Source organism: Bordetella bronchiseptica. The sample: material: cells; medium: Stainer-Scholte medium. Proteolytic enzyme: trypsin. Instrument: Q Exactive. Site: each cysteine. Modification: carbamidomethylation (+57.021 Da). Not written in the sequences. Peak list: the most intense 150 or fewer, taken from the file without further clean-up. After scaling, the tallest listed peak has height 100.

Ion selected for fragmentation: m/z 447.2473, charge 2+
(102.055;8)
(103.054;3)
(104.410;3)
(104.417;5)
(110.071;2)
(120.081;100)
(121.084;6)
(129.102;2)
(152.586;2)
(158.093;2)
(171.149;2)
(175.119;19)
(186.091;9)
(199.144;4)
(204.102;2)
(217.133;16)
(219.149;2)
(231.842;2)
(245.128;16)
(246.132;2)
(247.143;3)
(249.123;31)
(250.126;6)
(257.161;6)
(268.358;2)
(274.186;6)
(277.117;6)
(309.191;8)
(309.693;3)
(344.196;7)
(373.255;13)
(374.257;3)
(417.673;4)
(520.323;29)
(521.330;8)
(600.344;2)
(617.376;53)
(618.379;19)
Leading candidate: FEPFVVR (prob. 0.99)
Modifications: none | Mass error: -0.7 ppm | Explained intensity: 92% | Backbone bonds with an ion: 5 of 6 | Source protein: Outer membrane protein assembly factor BamA (bamA, A0ABR4RKG8) | Protein positions: 26-32 | Species: Bordetella bronchiseptica | Precursor neutral mass: 892.480 Da | Termini: one end was not made by the enzyme
Fragment matches: 120.081: imm. F, 617.376: y5+, 249.123: a2+, 520.323: y4+, 618.379: y5+ isotope, 175.119: y1+, 217.133: internal PF-CO, 245.128: internal PF, 373.255: y3+, 521.330: y4+ isotope, 102.055: imm. E, 309.191: y5++, 344.196: internal PFV, 121.084: imm. F isotope, 257.161: y2-NH3+, 274.186: y2+, 250.126: a2+ isotope, 277.117: b2+, 199.144: internal VV, 374.257: y3+ isotope, 247.143: internal FV, 309.693: y5++ isotope, 246.132: internal PF isotope, 158.093: y1-NH3+, 600.344: y5-NH3+, 171.149: internal VV-CO, 219.149: internal FV-CO